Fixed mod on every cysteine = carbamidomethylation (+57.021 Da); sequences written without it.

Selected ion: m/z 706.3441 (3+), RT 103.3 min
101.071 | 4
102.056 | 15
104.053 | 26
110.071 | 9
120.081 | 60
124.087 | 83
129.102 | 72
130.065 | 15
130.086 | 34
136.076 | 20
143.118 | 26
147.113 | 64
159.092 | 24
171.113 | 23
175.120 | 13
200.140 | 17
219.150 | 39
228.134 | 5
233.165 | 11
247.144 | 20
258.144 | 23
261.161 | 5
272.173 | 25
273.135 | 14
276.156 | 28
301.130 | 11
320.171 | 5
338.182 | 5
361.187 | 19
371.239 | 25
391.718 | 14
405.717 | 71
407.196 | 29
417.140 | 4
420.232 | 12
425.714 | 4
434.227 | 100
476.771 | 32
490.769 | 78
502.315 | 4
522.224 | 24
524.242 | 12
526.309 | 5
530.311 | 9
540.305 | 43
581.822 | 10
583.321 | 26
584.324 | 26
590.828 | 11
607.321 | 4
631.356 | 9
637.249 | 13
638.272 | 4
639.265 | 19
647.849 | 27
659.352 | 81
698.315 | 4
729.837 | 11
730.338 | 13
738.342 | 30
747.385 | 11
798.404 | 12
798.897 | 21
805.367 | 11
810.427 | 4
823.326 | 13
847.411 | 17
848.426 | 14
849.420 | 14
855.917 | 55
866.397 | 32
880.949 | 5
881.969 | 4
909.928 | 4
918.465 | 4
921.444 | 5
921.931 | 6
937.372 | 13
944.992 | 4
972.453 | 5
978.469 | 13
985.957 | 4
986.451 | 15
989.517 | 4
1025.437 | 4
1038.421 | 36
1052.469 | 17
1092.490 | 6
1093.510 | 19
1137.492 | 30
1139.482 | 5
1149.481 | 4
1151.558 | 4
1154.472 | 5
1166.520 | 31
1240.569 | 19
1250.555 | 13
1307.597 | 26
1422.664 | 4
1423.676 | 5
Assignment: (+42.01)-KYPIEHGIVTNWDDMEK
Estimated probability: 90%
Other contenders: none
Mods: acetylation on the N-terminus | Chemical formula: C95H141N23O30S | Calculated monoisotopic mass: 2115.9935 Da | Precursor error: +8.0 ppm | Intensity explained: 53% | Backbone bonds with an ion: 12 of 16
Annotation: y1 (147.113) | y2 (276.156) | y3 (407.196) | y4 (522.224) | y5 (637.249) | y6 (823.326) | y7 (937.372) | y8 (1038.421) | y9 (1137.492) | y10 (1250.555) | y11 (1307.597) | b1 (171.113) | b6 (810.427) | b6 2+ (405.717) | b7 2+ (434.227) | b8 2+ (490.769) | b9 2+ (540.305) | b10 2+ (590.828) | b11 2+ (647.849) | b13 2+ (798.404) | b14 2+ (855.917) | b15 2+ (921.444) | b16 2+ (985.957) | y1-H2O (129.102) | y1-NH3 (130.086) | y2-H2O (258.144) | b4-H2O (526.309) | b7-H2O (849.420) | b7-NH3 2+ (425.714) | b10-H2O 2+ (581.822) | b14-NH3 2+ (847.411) | a1 (143.118) | internal NW-CO (273.135) | internal NW (301.130) | internal WDD (417.140) | imm(E) (102.056) | imm(M) (104.053) | imm(H) (110.071) | imm(Y) (136.076) | imm(W) (159.092)

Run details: Origin (species): Homo sapiens. Sample details: strain: MCF7; material: cell line. For these spectra the fragmentation method was HCD.